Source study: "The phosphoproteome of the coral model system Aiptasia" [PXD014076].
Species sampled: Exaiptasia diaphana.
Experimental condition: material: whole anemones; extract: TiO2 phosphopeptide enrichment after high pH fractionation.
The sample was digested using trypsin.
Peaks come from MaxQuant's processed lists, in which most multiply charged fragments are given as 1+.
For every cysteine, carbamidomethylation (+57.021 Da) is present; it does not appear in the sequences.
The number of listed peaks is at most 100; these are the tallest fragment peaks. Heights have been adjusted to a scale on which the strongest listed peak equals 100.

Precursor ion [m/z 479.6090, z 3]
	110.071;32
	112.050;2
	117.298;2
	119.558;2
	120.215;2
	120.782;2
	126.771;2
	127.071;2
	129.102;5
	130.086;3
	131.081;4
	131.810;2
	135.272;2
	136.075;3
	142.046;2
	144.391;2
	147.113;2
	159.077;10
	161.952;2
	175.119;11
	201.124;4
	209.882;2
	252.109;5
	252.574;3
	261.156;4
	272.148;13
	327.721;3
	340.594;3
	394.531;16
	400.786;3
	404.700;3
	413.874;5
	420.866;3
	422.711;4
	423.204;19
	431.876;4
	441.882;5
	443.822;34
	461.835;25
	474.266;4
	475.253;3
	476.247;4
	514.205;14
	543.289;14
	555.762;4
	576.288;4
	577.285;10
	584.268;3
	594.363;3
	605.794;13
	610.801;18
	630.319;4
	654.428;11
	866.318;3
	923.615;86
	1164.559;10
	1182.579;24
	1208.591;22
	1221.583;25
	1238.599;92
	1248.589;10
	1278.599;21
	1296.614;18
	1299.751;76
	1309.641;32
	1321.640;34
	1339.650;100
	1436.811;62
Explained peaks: 175.119 = y1+ +R, 654.428 = y6+, 327.721 = y6++, 923.615 = y8+ +LR, 1299.751 = y11+ +NFD, 252.109 = b2+ +HN, 514.205 = b4+ +FD, 1436.811 = precursor+, 110.071 = imm. H
Match: HNFDLRPGVIIR
Match probability: 85%
Elemental formula: C65H105N21O16
Share of listed intensity explained: 31%
Protein: methionine adenosyltransferase (A0A913XAI4)
Residues: 318-329
Organism: Exaiptasia diaphana
Observed mass: 1435.805 Da
Order taken from the database: F3-D4, L5-R6, P7-I11